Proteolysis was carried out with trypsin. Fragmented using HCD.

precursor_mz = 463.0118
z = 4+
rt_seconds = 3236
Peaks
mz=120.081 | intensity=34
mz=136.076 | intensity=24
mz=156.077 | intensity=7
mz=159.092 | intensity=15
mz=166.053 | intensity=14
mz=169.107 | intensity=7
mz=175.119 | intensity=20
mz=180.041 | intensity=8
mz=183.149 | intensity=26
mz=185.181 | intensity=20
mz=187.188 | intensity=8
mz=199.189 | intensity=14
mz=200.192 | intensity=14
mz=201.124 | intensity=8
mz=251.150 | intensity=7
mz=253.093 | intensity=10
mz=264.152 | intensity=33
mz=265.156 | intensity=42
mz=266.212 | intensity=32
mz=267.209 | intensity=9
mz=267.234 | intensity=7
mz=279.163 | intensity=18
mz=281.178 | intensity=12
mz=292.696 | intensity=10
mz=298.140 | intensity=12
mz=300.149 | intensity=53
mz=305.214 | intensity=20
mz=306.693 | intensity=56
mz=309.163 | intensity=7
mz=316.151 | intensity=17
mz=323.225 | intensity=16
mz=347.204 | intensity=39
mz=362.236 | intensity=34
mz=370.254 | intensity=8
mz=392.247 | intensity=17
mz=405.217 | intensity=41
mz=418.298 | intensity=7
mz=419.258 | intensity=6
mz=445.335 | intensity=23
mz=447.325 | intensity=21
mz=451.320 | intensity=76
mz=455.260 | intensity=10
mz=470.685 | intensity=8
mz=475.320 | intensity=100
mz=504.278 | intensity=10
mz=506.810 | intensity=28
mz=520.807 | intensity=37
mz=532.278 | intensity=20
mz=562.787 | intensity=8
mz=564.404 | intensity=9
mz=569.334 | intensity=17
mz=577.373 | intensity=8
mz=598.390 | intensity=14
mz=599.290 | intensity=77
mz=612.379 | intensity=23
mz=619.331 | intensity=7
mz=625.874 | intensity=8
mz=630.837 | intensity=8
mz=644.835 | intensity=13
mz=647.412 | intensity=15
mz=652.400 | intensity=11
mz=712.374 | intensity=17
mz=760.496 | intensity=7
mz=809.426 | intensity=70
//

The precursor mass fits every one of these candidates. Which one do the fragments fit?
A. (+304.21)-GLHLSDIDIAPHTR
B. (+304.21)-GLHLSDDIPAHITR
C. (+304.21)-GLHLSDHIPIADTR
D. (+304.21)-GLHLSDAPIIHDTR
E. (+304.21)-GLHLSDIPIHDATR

The answer is E, (+304.21)-GLHLSDIPIHDATR. b and y ions matched to peaks: 10 for A, 7 for B, 7 for C, 7 for D and 16 for E.

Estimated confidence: 99%
Peak identities: 175.119 y1, 201.124 internal LS, 251.150 internal LH, 253.093 internal HD, 298.140 internal LSD-H2O, 300.149 y5 2+, 305.214 tag ion, 306.693 b3 2+, 316.151 internal LSD, 347.204 y3, 362.236 b1, 405.217 y7 2+, 447.325 a2, 455.260 b6-H2O 2+, 475.320 b2, 520.807 b7 2+, 562.787 y10 2+, 569.334 b8 2+, 599.290 y5, 612.379 b3, 619.331 y11 2+, 625.874 b9 2+, 712.374 y6, 809.426 y7